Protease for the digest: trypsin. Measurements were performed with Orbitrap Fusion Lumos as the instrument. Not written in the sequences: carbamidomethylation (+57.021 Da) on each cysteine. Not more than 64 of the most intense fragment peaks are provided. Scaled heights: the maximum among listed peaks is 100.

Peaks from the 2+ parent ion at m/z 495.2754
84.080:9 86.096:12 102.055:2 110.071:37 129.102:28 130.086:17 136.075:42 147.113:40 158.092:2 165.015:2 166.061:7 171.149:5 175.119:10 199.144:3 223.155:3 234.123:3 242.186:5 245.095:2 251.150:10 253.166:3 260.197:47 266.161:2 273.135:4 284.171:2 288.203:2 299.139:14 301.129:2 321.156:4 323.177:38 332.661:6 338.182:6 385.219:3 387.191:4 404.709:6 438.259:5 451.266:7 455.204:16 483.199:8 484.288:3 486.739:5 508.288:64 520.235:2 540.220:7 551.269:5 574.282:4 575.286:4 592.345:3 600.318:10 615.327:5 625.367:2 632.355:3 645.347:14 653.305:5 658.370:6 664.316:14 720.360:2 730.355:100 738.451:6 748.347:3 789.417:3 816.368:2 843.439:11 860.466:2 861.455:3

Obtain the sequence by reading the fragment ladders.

The precursor ion at m/z 495.2754 carries charge 2+, so its neutral mass is 988.536 Da.

y ladder, read from the C-terminal end, beginning with water plus a proton (19.018):
y1 147.113: +128.095 = K
y2 260.197: +113.084 = L/I
y? 720.360: +460.163 = a gap, not read here
Step from the final y ion to the whole peptide (MH+): 269.18 = a gap consistent with L/I + R

b series | from N-terminus | start H+ (1.007):
b? 385.219: +384.212 = a gap, not read here
b? 484.288: +99.069 = V
b? 615.327: +131.039 = M
b? 730.355: +115.028 = D
b? 843.439: +113.084 = L/I
What remains between the final b ion and the whole peptide (MH+, less water)? 128.09 = K

b 385.219 plus y 720.360 differs from the neutral mass plus two protons by 115.03 = D

So far the sequence reads <269.18>DVMDLK, with masses in place of the unread parts. Any L could be I.

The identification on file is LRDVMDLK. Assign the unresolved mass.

269.18 = LR (calculated 269.185)
The peptide's calculated mass is 988.538 Da.

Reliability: near certain
Assigned peaks: b6+ = 730.355, y2+ = 260.197, y1+ = 147.113, y1-H2O+ = 129.102, y1-NH3+ = 130.086, immonium L/I = 86.096, b7+ = 843.439, immonium K-NH3 = 84.080, y2-H2O+ = 242.186, b5+ = 615.327, b2-NH3+ = 253.166, b3+ = 385.219, b4+ = 484.288, y6+ = 720.360